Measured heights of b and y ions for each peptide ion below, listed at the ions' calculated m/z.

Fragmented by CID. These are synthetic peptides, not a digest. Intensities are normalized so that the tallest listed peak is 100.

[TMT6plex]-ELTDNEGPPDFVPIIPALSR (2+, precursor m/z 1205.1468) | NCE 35
359.213/4 = b1
446.272/1 = y4
472.297/7 = b2
543.325/37 = y5
573.345/7 = b3
656.409/9 = y6
688.371/64 = b4
711.411/2 = y13^2+
769.493/2 = y7
802.414/18 = b5
804.443/2 = y15^2+
866.546/100 = y8
931.457/39 = b6
965.614/11 = y9
988.478/35 = b7
1085.531/3 = b8
1112.683/63 = y10
1182.584/3 = b9
1227.710/4 = y11
1297.611/44 = b10
1324.762/6 = y12
1421.815/30 = y13
1444.679/18 = b11
1478.837/38 = y14
1543.748/45 = b12
1607.879/5 = y15
1640.801/1 = b13
1721.922/33 = y16
1753.885/10 = b14
1836.949/4 = y17
1866.969/19 = b15
1937.997/4 = y18

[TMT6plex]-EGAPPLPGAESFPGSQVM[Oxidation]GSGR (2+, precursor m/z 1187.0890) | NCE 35
359.213/9 = b1
376.194/4 = y4
416.234/25 = b2
487.271/65 = b3
523.229/2 = y5
584.324/5 = b4
613.285/2 = y12^2+
622.298/3 = y6
681.377/4 = b5
750.356/4 = y7
790.362/4 = y16^2+
794.461/52 = b6
837.388/2 = y8
846.904/2 = y17^2+
894.410/4 = y9
895.431/1 = y18^2+
943.957/100 = y19^2+
948.535/2 = b8
979.475/8 = y20^2+
991.463/41 = y10
1007.986/1 = y21^2+
1019.572/12 = b9
1138.531/17 = y11
1148.615/24 = b10
1225.563/13 = y12
1235.647/9 = b11
1354.606/16 = y13
1382.715/36 = b12
1425.643/2 = y14
1479.768/2 = b13
1482.664/6 = y15
1536.790/6 = b14
1579.717/79 = y16
1692.801/3 = y17
1751.880/2 = b16
1789.854/11 = y18
1850.949/3 = b17
1886.906/59 = y19
1957.944/2 = y20
1997.984/4 = b18

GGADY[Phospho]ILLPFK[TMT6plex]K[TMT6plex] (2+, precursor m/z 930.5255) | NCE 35
376.276/7 = y1
544.144/2 = b5
602.415/4 = y6^2+
657.228/4 = b6
658.957/3 = y7^2+
733.534/4 = y2
742.891/1 = b11^2+
770.312/13 = b7
780.472/17 = y8^2+
837.985/6 = y9^2+
873.504/11 = y10^2+
880.602/9 = y3
883.396/20 = b8
902.015/3 = y11^2+
977.655/100 = y4
980.449/1 = b9
1090.739/16 = y5
1203.823/7 = y6
1316.907/2 = y7
1484.775/4 = b11

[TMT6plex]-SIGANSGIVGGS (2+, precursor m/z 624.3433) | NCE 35
220.093/4 = y3
317.202/4 = b1
319.161/29 = y4
430.286/9 = b2
487.308/4 = b3
489.267/4 = y6
558.345/13 = b4
576.299/11 = y7
672.388/15 = b5
690.342/4 = y8
759.420/5 = b6
816.441/20 = b7
818.400/5 = y10
929.525/100 = b8
931.484/4 = y11
1028.594/38 = b9
1085.615/4 = b10

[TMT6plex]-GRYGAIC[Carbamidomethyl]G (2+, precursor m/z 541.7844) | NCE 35
236.070/86 = y2
287.192/3 = b1
332.192/10 = b4^2+
349.154/13 = y3
367.711/30 = b5^2+
398.692/3 = y7^2+
424.253/57 = b6^2+
443.293/14 = b2
477.213/8 = y5
504.268/100 = b7^2+
606.356/5 = b3
640.276/6 = y6
663.378/5 = b4
734.415/24 = b5
796.377/5 = y7
847.499/54 = b6

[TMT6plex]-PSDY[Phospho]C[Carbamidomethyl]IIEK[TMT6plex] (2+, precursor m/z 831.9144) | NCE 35
376.276/52 = y1
414.255/9 = b2
505.318/48 = y2
529.282/100 = b3
618.402/24 = y3
668.807/2 = y8^2+
731.486/10 = y4
772.312/8 = b4
891.517/11 = y5
932.342/7 = b5
1045.426/21 = b6
1134.547/90 = y6
1158.510/37 = b7
1249.574/12 = y7
1287.553/52 = b8
1336.606/9 = y8

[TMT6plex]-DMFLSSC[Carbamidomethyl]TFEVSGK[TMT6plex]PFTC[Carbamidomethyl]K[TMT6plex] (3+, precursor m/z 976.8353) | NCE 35
345.197/10 = b1
376.276/5 = y1
476.238/11 = b2
536.306/6 = y2
619.870/5 = y6^2+
623.306/21 = b3
637.354/9 = y3
648.381/8 = y7^2+
691.897/22 = y8^2+
736.390/21 = b4
741.431/20 = y9^2+
784.422/4 = y4
805.952/8 = y10^2+
823.422/12 = b5
879.487/8 = y11^2+
881.475/100 = y5
910.454/7 = b6
930.010/5 = y12^2+
1010.026/19 = y13^2+
1024.515/81 = b14^2+
1053.542/15 = y14^2+
1070.485/4 = b7
1073.042/2 = b15^2+
1097.058/34 = y15^2+
1146.576/6 = b16^2+
1153.600/24 = y16^2+
1171.532/6 = b8
1197.100/2 = b17^2+
1227.134/10 = y17^2+
1238.733/3 = y6
1277.115/2 = b18^2+
1292.654/15 = y18^2+
1295.755/11 = y7
1318.601/4 = b9
1382.787/17 = y8
1447.644/13 = b10
1481.855/4 = y9
1546.712/8 = b11
1610.898/2 = y10
1633.744/3 = b12
1690.765/2 = b13

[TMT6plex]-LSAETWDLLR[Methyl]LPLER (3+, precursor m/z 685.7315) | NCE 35
304.162/2 = y2
343.254/9 = b1
399.253/2 = y6^2+
417.246/1 = y3
430.286/5 = b2
455.795/3 = y7^2+
501.323/6 = b3
512.337/63 = y8^2+
514.298/32 = y4
569.851/1 = y9^2+
627.382/25 = y5
630.366/29 = b4
713.414/28 = y11^2+
714.906/19 = b10^2+
731.414/21 = b5
771.448/20 = b11^2+
777.936/3 = y12^2+
813.454/6 = y13^2+
819.974/1 = b12^2+
856.970/33 = y14^2+
876.516/25 = b13^2+
917.493/3 = b6
941.038/100 = b14^2+
1023.667/2 = y8
1032.520/54 = b7
1145.604/8 = b8
1258.688/3 = b9